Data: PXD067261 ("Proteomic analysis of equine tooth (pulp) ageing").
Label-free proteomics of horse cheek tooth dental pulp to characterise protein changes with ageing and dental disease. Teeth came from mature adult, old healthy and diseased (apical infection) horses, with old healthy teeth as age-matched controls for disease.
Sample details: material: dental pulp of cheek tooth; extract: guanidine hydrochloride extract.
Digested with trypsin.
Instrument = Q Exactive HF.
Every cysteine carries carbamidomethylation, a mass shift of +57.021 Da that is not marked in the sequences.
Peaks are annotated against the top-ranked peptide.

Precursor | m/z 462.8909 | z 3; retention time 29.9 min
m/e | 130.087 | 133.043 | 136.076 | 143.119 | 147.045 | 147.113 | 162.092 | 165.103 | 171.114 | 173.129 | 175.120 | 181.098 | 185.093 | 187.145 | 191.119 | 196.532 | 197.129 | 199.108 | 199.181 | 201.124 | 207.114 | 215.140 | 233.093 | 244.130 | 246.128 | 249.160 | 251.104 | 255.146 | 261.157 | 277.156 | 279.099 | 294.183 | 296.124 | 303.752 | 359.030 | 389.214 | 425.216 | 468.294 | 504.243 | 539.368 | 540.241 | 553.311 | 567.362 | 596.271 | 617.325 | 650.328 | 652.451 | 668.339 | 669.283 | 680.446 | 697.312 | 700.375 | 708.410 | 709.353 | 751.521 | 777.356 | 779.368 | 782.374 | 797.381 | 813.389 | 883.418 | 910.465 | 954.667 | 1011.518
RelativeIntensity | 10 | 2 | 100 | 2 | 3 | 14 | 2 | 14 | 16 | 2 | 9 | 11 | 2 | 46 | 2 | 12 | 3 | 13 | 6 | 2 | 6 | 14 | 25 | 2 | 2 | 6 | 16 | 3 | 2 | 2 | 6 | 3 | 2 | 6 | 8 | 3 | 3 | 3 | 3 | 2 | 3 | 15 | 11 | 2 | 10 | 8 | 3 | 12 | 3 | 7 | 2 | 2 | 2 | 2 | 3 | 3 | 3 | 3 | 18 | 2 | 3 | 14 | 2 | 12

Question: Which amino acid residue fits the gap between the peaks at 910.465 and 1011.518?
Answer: The residue mass of threonine (T) is 101.048, which matches the gap of 101.053.

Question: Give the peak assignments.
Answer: [(147.11, "y1"), (553.31, "y4"), (277.16, "y4^2+"), (668.34, "y5"), (797.38, "y6"), (910.47, "y7"), (1011.52, "y8"), (279.10, "b2"), (130.09, "y1-NH3"), (650.33, "y5-H2O"), (779.37, "y6-H2O"), (251.10, "a2"), (171.11, "int. PT-CO"), (181.10, "int. PT-H2O"), (187.15, "int. TI-CO"), (197.13, "int. TI-H2O"), (199.11, "int. PT"), (215.14, "int. TI"), (136.08, "imm. Y")]

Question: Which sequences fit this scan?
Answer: YDPTIEDSYRK, 99%
Probably co-isolated: FCLDNGAK, 2+, precursor 462.72. Ions: y4 389.21, y5 504.24, y6 617.33, y7 777.36